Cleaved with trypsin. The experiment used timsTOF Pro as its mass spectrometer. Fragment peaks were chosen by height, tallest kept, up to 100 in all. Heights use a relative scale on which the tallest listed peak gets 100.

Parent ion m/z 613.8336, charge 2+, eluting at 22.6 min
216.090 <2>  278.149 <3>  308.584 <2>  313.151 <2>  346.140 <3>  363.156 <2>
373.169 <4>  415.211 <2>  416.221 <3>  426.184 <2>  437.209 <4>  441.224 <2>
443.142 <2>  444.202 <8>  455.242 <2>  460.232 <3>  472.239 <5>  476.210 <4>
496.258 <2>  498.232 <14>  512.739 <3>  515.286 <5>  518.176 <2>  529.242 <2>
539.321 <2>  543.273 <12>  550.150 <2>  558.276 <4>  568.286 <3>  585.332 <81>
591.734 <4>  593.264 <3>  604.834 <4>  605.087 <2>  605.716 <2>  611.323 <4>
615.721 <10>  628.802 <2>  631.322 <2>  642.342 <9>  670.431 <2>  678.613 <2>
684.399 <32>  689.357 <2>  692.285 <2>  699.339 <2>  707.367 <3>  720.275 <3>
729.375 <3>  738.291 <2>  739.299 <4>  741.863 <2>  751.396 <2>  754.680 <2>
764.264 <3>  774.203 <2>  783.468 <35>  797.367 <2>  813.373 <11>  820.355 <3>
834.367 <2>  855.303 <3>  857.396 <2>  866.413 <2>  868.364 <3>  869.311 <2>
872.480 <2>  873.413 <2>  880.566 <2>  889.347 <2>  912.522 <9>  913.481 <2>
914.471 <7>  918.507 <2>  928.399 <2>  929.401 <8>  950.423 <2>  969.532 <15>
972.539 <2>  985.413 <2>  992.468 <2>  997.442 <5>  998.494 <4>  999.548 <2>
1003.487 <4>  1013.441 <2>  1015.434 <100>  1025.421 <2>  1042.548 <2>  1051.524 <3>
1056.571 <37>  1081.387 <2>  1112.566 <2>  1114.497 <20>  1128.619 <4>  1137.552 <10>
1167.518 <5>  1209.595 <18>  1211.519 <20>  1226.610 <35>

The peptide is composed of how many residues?
12 residues in total.

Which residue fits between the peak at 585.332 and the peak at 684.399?
gap=99.067; residue=valine (V); residue mass=99.068

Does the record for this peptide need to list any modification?
No, none to report.

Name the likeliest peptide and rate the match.
VASGEVVPEALR (0.99)

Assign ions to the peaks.
585.332: y5; 684.399: y6; 783.468: y7; 969.532: y9; 1056.571: y10; 444.202: b5; 543.273: b6; 642.342: b7; 604.834: parent-18^2; 373.169: internal SGEV
Apparently also in the isolation window: IVSDDSLGYMK (2+, m/z 614.29): 498.232: y4; 611.323: y5; 813.373: y7; 928.399: y8; 1015.434: y9; 1114.497: y10